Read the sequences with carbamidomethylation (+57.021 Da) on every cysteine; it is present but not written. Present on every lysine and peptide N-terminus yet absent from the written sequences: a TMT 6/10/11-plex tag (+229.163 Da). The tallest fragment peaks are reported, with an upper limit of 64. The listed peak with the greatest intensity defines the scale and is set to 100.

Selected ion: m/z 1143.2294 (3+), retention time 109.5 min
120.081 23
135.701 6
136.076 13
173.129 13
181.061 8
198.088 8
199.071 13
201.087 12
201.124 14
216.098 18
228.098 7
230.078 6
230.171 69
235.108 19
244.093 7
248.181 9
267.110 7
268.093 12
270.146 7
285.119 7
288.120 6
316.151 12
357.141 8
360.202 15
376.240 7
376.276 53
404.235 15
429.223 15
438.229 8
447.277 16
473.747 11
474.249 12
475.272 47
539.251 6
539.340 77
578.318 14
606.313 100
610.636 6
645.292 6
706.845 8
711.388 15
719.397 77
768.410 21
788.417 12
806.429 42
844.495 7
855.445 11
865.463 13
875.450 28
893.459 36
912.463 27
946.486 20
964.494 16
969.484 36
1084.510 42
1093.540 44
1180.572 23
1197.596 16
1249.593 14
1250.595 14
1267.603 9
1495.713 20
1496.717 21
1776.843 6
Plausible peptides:
1. SSAMLSSAESSLDFSQSSSLLNGGSGGDYK, probability 99%
PTMs: only the fixed ones; Monoisotopic mass: 3426.6503 Da; Precursor error: +4.7 ppm; Explained intensity: 81%; Bonds covered: 18 of 29; Cleavage: one end was not made by the enzyme
Assignments:
376.276 → y1
539.340 → y2
711.388 → y4
768.410 → y5
855.445 → y6
912.463 → y7
969.484 → y8
404.235 → b2
475.272 → b3
606.313 → b4
719.397 → b5
806.429 → b6
893.459 → b7
964.494 → b8
1093.540 → b9
1180.572 → b10
1267.603 → b11
1495.713 → b13
788.417 → b6-H2O
875.450 → b7-H2O
946.486 → b8-H2O
1249.593 → b11-H2O
376.240 → a2
447.277 → a3
578.318 → a4
865.463 → a7
173.129 → int LS-CO
198.088 → int SQ-H2O
201.087 → int AE
201.124 → int LS
216.098 → int SQ
230.078 → int GGD
235.108 → int FS
288.120 → int SAE
316.151 → int SLD
120.081 → Imm-F
136.076 → Imm-Y
230.171 → intact tag
1250.595 → b11-H2O isotope
1496.717 → b13 isotope

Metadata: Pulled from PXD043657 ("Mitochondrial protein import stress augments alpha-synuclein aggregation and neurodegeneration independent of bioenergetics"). Sample organism: Mus musculus. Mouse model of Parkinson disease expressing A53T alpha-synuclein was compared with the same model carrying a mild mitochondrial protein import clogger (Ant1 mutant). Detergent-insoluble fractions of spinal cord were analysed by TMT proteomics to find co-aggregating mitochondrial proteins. Sample conditions: material: spinal cord, Triton X-100 insoluble fraction; extract: 0.5% Triton X-100 insoluble fraction. Digestion was done with trypsin. Source instrument: Orbitrap Fusion Lumos.